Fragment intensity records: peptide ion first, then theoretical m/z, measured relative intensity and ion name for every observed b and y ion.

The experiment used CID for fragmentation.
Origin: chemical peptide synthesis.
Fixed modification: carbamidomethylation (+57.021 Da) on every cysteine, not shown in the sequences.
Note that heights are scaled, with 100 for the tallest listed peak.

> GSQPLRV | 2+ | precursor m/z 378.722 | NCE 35
118.086, 2 "y1"
145.061, 2 "b2"
273.119, 14 "b3"
274.187, 8 "y2"
306.695, 27 "y5++"
320.182, 6 "b6++"
350.211, 2 "y6++"
370.172, 20 "b4"
483.256, 4 "b5"
484.324, 100 "y4"
612.383, 4 "y5"
639.357, 5 "b6"

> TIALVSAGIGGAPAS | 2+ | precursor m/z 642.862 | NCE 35
215.139, 1 "b2"
274.140, 20 "y3"
286.176, 2 "b3"
345.177, 2 "y4"
399.260, 7 "b4"
402.198, 2 "y5"
459.220, 29 "y6"
498.329, 46 "b5"
572.304, 5 "y7"
585.361, 7 "b6"
629.325, 14 "y8"
656.398, 3 "b7"
700.362, 5 "y9"
713.419, 2 "b8"
787.394, 100 "y10"
826.503, 29 "b9"
883.525, 4 "b10"
886.463, 7 "y11"
940.546, 2 "b11"
999.547, 2 "y12"
1011.583, 28 "b12"

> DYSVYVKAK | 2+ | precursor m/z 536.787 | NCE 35
218.150, 6 "y2"
223.160, 4 "y4++"
279.098, 18 "b2"
304.692, 4 "y5++"
346.245, 12 "y3"
354.226, 5 "y6++"
366.130, 17 "b3"
397.742, 17 "y7++"
428.216, 14 "b7++"
445.313, 25 "y4"
463.735, 17 "b8++"
465.198, 26 "b4"
479.274, 93 "y8++"
608.377, 100 "y5"
628.261, 35 "b5"
707.445, 41 "y6"
727.330, 12 "b6"
794.477, 82 "y7"
855.425, 4 "b7"
926.462, 14 "b8"
957.540, 2 "y8"

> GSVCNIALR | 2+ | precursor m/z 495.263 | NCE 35
175.119, 22 "y1"
244.129, 5 "b3"
288.203, 35 "y2"
359.240, 79 "y3"
373.703, 24 "y6++"
404.160, 14 "b4"
423.237, 100 "y7++"
466.753, 29 "y8++"
472.324, 22 "y4"
518.203, 3 "b5"
586.367, 52 "y5"
631.287, 21 "b6"
702.324, 16 "b7"
746.398, 89 "y6"
815.408, 25 "b8"
845.466, 6 "y7"

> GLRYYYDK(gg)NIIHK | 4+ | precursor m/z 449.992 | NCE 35
142.589, 5 "y2++"
147.113, 3 "y1"
171.113, 2 "b2"
199.132, 2 "y3++"
245.642, 1 "b4++"
284.172, 7 "y2"
289.512, 3 "y6+++"
312.695, 3 "y5++"
327.214, 18 "b3"
327.854, 8 "y7+++"
382.208, 18 "y8+++"
397.256, 14 "y3"
408.706, 10 "b6++"
433.764, 13 "y6++"
436.563, 30 "y9+++"
466.219, 3 "b7++"
467.570, 3 "b10+++"
490.277, 11 "b4"
491.277, 72 "y7++"
505.265, 2 "b11+++"
510.340, 4 "y4"
542.951, 100 "y11+++"
550.951, 4 "b12+++"
572.809, 70 "y8++"
580.646, 10 "y12+++"
587.288, 3 "b8++"
624.383, 7 "y5"
644.309, 5 "b9++"
653.341, 15 "b5"
654.341, 13 "y9++"
700.852, 6 "b10++"
735.872, 3 "y10++"
757.394, 1 "b11++"
816.404, 1 "b6"
931.431, 1 "b7"

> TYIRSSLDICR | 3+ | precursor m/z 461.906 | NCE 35
265.118, 9 "b2"
282.134, 1 "y4++"
335.150, 3 "y2"
338.676, 1 "y5++"
354.687, 1 "b6++"
411.229, 3 "b7++"
448.234, 4 "y3"
503.759, 3 "y8++"
560.301, 100 "y9++"
563.261, 10 "y4"
641.832, 7 "y10++"
676.345, 2 "y5"
708.367, 2 "b6"

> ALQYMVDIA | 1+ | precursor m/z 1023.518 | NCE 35
607.291, 3 "b5"
706.359, 10 "b6"
821.386, 15 "b7"
934.470, 100 "b8"

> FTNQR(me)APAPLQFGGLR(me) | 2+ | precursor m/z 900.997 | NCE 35
416.262, 3 "y4"
450.738, 1 "b8++"
451.266, 1 "y8++"
486.785, 1 "y9++"
491.225, 6 "b4"
555.806, 2 "b10++"
563.330, 4 "y5"
570.830, 2 "y11++"
619.836, 3 "b11++"
655.888, 3 "y12++"
661.342, 16 "b5"
691.389, 6 "y6"
693.370, 2 "b12++"
719.917, 4 "y13++"
721.881, 3 "b13++"
732.379, 13 "b6"
750.391, 6 "b14++"
776.939, 4 "y14++"
804.473, 3 "y7"
806.933, 6 "b15++"
827.463, 9 "y15++"
829.432, 4 "b7"
972.562, 6 "y9"
1069.615, 100 "y10"
1110.605, 11 "b10"
1140.652, 65 "y11"
1238.664, 14 "b11"
1385.732, 7 "b12"
1442.754, 3 "b13"
1499.775, 3 "b14"
1612.859, 19 "b15"